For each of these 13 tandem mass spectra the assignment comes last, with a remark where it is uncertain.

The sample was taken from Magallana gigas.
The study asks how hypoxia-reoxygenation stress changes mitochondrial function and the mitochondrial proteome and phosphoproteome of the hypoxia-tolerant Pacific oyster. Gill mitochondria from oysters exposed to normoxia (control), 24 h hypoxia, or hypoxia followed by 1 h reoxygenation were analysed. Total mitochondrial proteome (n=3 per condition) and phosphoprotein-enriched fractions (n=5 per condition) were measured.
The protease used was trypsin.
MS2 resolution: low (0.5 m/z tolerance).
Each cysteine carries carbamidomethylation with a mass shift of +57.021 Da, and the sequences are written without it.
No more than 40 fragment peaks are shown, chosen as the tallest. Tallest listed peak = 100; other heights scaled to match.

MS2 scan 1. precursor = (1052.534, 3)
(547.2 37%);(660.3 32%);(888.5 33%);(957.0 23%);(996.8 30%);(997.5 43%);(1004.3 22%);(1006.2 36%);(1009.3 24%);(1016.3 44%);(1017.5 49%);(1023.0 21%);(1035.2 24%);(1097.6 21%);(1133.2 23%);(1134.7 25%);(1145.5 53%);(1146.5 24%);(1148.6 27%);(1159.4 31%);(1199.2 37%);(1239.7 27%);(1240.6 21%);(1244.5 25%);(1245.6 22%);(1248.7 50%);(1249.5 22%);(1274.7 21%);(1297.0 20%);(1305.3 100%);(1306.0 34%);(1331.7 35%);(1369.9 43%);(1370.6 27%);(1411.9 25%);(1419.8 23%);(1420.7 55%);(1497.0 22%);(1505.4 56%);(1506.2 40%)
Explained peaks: y5 (547.2), y6 +L (660.3), y8 +EV (888.5), y9 +Q (1016.3), y10 +E (1145.5), y11 +V (1244.5), y12 +S (1331.7), y18^2 (1004.3), y25^2 (1370.6), y26^2 +V (1419.8), b11 (1148.6), b19^2 (1006.2), b21^2 +EQ (1134.7), b22^2 +E (1199.2), b23^2 +V (1248.7), b24^2 +L (1305.3), b28^2 (1505.4), b23-18^2 (1239.7), y10 M+1 (1146.5)
Matches:
1. TDTVLPIHAEAPAFTEMSVEQEVLETGIK (strong)

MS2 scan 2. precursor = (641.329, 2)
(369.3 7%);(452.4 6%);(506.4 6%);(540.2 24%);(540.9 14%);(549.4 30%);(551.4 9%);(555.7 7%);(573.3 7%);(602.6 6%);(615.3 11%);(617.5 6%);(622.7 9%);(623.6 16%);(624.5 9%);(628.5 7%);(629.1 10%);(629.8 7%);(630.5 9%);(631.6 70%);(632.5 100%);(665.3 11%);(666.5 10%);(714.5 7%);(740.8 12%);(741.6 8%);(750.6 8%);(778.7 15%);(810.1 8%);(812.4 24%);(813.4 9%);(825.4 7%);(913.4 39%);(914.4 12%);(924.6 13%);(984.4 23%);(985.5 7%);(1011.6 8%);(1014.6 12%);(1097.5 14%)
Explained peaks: y5 (551.4), y6 +N (665.3), y7 +F (812.4), y8 +T (913.4), y9 +A (984.4), y10 +L (1097.5), y10^2 (549.4), b4 (369.3), b6 +TF (617.5), b5-18 (452.4), b7-17 (714.5), precursor-18^2 (632.5), y7 M+1 (813.4), y8 M+1 (914.4), y9 M+1 (985.5)
Matches:
1. LALATFNGMESK (very strong)

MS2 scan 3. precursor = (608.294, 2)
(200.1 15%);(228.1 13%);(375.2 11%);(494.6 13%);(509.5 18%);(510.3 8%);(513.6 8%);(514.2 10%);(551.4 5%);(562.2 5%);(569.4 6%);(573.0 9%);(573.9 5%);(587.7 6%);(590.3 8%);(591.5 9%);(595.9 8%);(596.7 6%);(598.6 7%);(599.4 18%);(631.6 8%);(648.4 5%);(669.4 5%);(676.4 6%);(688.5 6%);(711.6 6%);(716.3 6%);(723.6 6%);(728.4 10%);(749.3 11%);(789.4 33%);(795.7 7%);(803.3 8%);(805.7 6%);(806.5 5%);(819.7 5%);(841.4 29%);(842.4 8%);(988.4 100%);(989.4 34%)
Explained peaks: y5 (669.4), y7 +GD (841.4), y8 +F (988.4), y8^2 (494.6), y9^2 +I (551.4), b2 +NI (228.1), b3 +F (375.2), a2 (200.1), precursor-18^2 (599.4), y7 M+1 (842.4), y8 M+1 (989.4)
Matches:
1. NIFGDNFNFK (strong)

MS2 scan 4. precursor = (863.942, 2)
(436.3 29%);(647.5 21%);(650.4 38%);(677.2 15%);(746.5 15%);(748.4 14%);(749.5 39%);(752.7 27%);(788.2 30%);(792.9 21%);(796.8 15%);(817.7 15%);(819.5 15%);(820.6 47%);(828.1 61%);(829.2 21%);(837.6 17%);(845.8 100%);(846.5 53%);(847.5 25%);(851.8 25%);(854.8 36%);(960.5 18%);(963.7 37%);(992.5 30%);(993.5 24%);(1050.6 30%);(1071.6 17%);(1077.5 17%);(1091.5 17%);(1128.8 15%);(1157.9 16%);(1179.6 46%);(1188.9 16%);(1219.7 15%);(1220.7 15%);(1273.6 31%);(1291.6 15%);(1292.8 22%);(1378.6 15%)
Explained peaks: y4 (436.3), y6 +TL (650.4), y7 +V (749.5), y9 +TI (963.7), y10 +S (1050.6), y11 +E (1179.6), y12 +I (1292.8), b6 (677.2), b10 (1077.5), b12 +TL (1291.6), b13 +S (1378.6), b9-18 (960.5), b12-18 (1273.6), precursor-18^2 (854.8)
Matches:
1. DTSMIESTIVTLSTTK (very strong)

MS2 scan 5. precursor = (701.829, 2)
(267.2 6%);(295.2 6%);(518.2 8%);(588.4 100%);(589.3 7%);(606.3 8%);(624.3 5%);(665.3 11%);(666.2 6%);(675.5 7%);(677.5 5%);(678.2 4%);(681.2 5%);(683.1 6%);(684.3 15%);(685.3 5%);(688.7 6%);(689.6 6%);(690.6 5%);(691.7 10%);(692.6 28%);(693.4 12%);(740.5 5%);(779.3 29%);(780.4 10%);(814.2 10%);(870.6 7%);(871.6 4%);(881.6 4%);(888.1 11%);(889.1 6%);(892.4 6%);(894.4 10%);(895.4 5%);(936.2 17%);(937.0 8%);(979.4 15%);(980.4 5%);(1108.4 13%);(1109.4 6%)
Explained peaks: y4 (518.2), y5 +F (665.3), y6 +N (779.3), y7 +I (892.4), y8 +S (979.4), y9 +E (1108.4), b2 +FF (295.2), b5 +ESI (624.3), b5-18 (606.3), a2 (267.2), precursor-18^2 (692.6), y5 M+1 (666.2), y6 M+1 (780.4), y8 M+1 (980.4), y9 M+1 (1109.4)
Matches:
1. FFESINFNCPK (very strong)

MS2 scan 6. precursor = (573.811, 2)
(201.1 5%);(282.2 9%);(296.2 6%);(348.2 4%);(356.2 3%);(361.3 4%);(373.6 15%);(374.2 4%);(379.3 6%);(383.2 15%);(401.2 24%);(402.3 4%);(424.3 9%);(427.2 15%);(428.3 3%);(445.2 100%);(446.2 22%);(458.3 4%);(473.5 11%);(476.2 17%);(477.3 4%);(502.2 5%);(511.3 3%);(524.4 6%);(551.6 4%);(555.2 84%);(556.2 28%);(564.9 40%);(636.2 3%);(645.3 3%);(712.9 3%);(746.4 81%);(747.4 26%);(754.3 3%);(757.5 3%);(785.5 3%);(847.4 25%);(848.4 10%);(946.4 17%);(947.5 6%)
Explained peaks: y4 (502.2), y6 +PF (746.4), y6^2 (373.6), y7 +T (847.4), y7^2 (424.3), y8 +V (946.4), y9^2 +T (524.4), b2 +VT (201.1), b4 +VT (401.2), b6 +PF (645.3), b3-18 (282.2), b4-18 (383.2), precursor-18^2 (564.9), b4 M+1 (402.3), y6 M+1 (747.4), y7 M+1 (848.4), y8 M+1 (947.5)
Matches:
1. VTVTPFPTER (very strong)

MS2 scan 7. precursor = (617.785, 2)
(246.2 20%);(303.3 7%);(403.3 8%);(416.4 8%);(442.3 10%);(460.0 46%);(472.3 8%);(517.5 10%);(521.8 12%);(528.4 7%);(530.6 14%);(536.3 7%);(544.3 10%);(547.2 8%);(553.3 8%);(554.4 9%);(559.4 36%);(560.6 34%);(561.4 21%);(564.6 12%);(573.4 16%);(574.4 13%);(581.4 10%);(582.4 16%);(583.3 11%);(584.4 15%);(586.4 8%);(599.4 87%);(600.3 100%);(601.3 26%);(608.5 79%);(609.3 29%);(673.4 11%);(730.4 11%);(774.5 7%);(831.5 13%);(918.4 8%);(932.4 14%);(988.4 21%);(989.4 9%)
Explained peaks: y3 +IQR (416.4), y4 +Q (544.3), y5 +E (673.4), y6 +G (730.4), y8 or b9 (932.4), precursor-18^2 (608.5)
Matches:
1. SSQSDGEQIQR (very strong)

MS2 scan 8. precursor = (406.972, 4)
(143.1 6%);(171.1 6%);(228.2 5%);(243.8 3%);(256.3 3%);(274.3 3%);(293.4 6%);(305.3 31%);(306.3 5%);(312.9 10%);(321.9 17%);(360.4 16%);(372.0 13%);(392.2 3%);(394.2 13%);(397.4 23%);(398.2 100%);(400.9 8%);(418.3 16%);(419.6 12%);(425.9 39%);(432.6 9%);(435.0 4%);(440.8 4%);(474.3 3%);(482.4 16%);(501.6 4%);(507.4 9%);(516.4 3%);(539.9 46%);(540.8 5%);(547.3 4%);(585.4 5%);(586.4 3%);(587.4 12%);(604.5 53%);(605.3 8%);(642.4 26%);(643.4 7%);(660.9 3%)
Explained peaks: y3 +KAS (305.3), y4 +I (418.3), y5 +E (547.3), y5^2 (274.3), b4^2 (243.8), b7^2 +GLH (397.4), b8^2 +A (432.6), b9^2 +V (482.4), b9^3 (321.9), b10^2 +D (539.9), b10^3 (360.4), b11^2 +E (604.5), b12^2 +I (660.9), b14^3 +KA (507.4)
Matches:
1. LRSEGLHAVDEIKAS (very strong)

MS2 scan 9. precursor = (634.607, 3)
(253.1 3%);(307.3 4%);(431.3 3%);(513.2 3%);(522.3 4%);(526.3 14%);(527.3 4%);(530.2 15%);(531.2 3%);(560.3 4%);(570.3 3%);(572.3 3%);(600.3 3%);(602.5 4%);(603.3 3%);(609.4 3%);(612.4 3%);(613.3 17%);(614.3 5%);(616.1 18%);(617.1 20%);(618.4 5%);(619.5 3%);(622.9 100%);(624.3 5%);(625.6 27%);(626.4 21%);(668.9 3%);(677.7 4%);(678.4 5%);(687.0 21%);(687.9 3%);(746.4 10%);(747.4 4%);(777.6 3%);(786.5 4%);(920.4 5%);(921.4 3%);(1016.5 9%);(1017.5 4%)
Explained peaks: y5 (613.3), y13^2 (687.0), b5 (530.2), b6 +S (617.1), b5-17 (513.2), b6-17 (600.3), b5 M+1 (531.2), y5 M+1 (614.3)
Matches:
1. ASQNESPSNEGSTPPEDR (weak)

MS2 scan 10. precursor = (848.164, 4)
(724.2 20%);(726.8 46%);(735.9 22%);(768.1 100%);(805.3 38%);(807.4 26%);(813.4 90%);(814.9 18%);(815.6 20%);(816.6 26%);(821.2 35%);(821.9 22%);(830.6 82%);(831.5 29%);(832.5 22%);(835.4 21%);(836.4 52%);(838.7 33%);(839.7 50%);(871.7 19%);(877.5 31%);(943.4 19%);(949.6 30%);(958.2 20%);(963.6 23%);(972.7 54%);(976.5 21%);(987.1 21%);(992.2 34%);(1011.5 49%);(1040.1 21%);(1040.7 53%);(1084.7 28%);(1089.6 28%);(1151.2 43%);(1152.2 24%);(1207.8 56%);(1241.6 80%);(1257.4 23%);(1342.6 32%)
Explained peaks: y8 (877.5), y9 +V (976.5), y10 +L (1089.6), y23^3 (807.4), b15^2 (814.9), b16^2 +I (871.7), b18^2 +SD (972.7), b22^2 (1151.2), b22^3 (768.1), b23^2 +L (1207.8), b24^2 +V (1257.4), b24^3 (838.7), b29^3 (1011.5), b18-18^2 (963.6), b28^3 or b19-18^2 (992.2)
Matches:
1. KMGNVTIVQKGEDDIISDGDNALVCTAEGSPR (strong)

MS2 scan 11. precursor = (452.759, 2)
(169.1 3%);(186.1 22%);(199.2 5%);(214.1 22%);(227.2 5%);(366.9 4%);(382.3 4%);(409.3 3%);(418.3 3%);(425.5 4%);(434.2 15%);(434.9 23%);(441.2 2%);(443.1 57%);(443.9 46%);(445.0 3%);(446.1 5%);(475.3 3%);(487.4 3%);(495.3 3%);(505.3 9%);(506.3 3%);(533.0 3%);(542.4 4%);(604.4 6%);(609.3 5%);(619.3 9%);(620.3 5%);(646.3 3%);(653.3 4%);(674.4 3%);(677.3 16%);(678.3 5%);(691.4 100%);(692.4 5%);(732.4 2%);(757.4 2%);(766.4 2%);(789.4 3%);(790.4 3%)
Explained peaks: y5 (505.3), y6 +V (604.4), y7 +S (691.4), b2 +NV (214.1), y5-18 (487.4), y7-17 (674.4), b4-18 (382.3), b5-18 (495.3), b7-18 (653.3), a2 (186.1), y5 M+1 (506.3), y7 M+1 (692.4)
Matches:
1. NVSVITGSK (very strong)

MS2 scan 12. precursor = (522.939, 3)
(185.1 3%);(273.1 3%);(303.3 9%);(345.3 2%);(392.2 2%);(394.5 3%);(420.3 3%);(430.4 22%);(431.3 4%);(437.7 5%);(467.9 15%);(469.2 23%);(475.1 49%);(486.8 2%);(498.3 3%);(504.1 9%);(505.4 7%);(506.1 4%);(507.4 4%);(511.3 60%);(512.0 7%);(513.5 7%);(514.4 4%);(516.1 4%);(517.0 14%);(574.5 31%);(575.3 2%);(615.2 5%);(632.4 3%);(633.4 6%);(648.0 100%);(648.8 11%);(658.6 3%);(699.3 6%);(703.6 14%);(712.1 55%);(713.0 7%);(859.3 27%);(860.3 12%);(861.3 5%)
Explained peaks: y2 +KR (303.3), y6^2 (394.5), y7^2 +F (467.9), y9^2 +NV (574.5), y10^2 +F (648.0), y11^2 +Q (712.1), y11^3 (475.1), y12^3 +S (504.1), b3 +GSQ (273.1), b4 +F (420.3), b6 +NV (633.4), b9^2 +FQL (511.3), y11-18^3 (469.2)
Matches:
1. GSQFNVFQLQDKR (very strong)

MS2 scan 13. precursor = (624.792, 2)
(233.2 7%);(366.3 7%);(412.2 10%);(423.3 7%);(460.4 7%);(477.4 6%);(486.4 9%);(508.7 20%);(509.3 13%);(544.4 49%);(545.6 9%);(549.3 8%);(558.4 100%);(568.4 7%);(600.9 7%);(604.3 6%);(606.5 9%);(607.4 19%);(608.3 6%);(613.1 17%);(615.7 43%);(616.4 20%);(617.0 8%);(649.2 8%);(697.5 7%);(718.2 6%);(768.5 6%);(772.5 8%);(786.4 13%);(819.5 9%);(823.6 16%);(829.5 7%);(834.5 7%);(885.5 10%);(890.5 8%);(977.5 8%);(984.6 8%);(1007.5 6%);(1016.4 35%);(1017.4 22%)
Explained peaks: y2 +VD (233.2), y4 +LM (477.4), y5 +E (606.5), y7 +HF (890.5), b7 (772.5), b8 +L (885.5), b9 +M (1016.4), b10^2 +V (558.4), y4-17 (460.4), y8-18^2 (486.4), precursor-18^2 (615.7), b9 M+1 (1017.4)
Matches:
1. AGMVHFELMVD (very strong)